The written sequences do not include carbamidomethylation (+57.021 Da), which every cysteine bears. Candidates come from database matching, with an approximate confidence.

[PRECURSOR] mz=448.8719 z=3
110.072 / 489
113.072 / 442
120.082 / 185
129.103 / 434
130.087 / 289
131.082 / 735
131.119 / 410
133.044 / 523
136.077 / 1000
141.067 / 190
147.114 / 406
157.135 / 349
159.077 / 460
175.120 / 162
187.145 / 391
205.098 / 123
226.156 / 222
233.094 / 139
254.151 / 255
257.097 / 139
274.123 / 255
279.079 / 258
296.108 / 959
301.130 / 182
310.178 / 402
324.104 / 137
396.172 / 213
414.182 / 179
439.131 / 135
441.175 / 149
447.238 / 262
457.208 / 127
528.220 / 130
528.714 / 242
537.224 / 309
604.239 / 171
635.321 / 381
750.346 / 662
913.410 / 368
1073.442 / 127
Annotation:
mz,ion
136.077,Y immonium
296.108,int CY-CO
131.082,a2
750.346,y6
133.044,C(cam) immonium
110.072,H immonium
159.077,b2
129.103,y1-H2O
147.114,y1
310.178,y2
635.321,y5
913.410,y7
537.224,y8 2+
130.087,y1-NH3
447.238,y3
254.151,b3-H2O
274.123,int IC
528.714,y8-NH3 2+
141.067,b2-H2O
301.130,int HY
414.182,b4-H2O
441.175,int DSTH
324.104,int CY
439.131,int CYD
528.220,y8-H2O 2+
1073.442,y8
457.208,y7 2+
Candidate: GTICYDSTHYK (confidence 99%)
Molecular formula: C58H85N15O20S | Calculated monoisotopic mass: 1343.5816 Da | Error: +9.1 ppm | Backbone bonds with an ion: 8 of 10

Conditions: Sample: Homo sapiens. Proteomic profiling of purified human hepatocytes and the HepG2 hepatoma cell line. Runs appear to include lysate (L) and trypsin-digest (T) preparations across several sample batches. Sample details: method: Q Exactive, LC-MS/MS. Precursors were fragmented using HCD.